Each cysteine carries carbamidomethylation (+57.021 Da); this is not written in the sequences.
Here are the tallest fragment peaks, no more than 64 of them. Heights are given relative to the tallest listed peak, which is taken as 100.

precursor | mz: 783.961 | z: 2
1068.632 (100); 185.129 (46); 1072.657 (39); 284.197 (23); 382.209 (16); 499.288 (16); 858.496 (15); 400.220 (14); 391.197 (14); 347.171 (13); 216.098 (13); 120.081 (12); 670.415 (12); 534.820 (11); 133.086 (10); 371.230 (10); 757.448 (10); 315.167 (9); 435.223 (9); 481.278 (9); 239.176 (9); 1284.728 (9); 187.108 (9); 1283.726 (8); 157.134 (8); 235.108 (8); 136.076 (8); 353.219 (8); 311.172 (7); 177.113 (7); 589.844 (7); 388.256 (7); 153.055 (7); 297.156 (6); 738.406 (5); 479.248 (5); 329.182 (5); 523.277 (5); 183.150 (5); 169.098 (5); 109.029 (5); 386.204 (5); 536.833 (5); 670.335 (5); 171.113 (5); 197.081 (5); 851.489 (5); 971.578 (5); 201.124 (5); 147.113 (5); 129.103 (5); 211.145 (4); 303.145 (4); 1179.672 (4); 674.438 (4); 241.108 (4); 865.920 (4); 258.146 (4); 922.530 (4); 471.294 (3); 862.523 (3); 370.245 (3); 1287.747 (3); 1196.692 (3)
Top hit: LAVSQPITSPEILAK - high
Elemental formula: C71H123N17O22
Explained intensity: 60%
Precursor neutral mass: 1565.907 Da
Residues whose order the peaks leave open: L1-A2, P10-A14
Interpreted peaks:
1068.632 (100) = y10; 185.129 (46) = b2; 1072.657 (39) = n/a; 284.197 (23) = b3; 382.209 (16) = n/a; 499.288 (16) = b5; 858.496 (15) = y8; 400.220 (14) = n/a; 391.197 (14) = n/a; 347.171 (13) = n/a; 216.098 (13) = int. SQ; 120.081 (12) = n/a; 670.415 (12) = y6; 534.820 (11) = y10++; 133.086 (10) = n/a; 371.230 (10) = b4; 757.448 (10) = y7; 315.167 (9) = int. VSQ; 435.223 (9) = n/a; 481.278 (9) = b5-H2O; 239.176 (9) = n/a; 1284.728 (9) = y12 iso1; 187.108 (9) = int. VS; 1283.726 (8) = y12; 157.134 (8) = a2; 235.108 (8) = n/a; 136.076 (8) = n/a; 353.219 (8) = b4-H2O; 311.172 (7) = n/a; 177.113 (7) = n/a; 589.844 (7) = y11-H2O++; 388.256 (7) = n/a; 153.055 (7) = n/a; 297.156 (6) = int. VSQ-H2O; 738.406 (5) = n/a; 479.248 (5) = n/a; 329.182 (5) = n/a; 523.277 (5) = n/a; 183.150 (5) = int. PI-CO; 169.098 (5) = int. VS-H2O; 109.029 (5) = n/a; 386.204 (5) = int. AVSQ; 536.833 (5) = n/a; 670.335 (5) = n/a; 171.113 (5) = int. AV; 197.081 (5) = n/a; 851.489 (5) = n/a; 971.578 (5) = y9; 201.124 (5) = y2-NH3; 147.113 (5) = y1; 129.103 (5) = y1-H2O; 211.145 (4) = int. PI; 303.145 (4) = n/a; 1179.672 (4) = y11-NH3; 674.438 (4) = n/a; 241.108 (4) = n/a; 865.920 (4) = n/a; 258.146 (4) = int. AVS; 922.530 (4) = n/a; 471.294 (3) = a5; 862.523 (3) = n/a; 370.245 (3) = n/a; 1287.747 (3) = n/a; 1196.692 (3) = y11

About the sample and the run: The sample material stems from Homo sapiens. The study maps ATR-dependent phosphorylation in human cells under replication stress induced by hydroxyurea. U2OS cells were SILAC-labelled and treated with hydroxyurea with or without the ATR inhibitor VE-821 for 2 h. Phosphopeptides were quantified in two biological experiments. Sample conditions: strain: U2OS; material: cells; time: 2 h; extract: TiO2 phosphopeptide enrichment; method: SILAC; Q Exactive; fraction: TiO2 round 2, SCX fraction 02. Peptide fragmentation: HCD.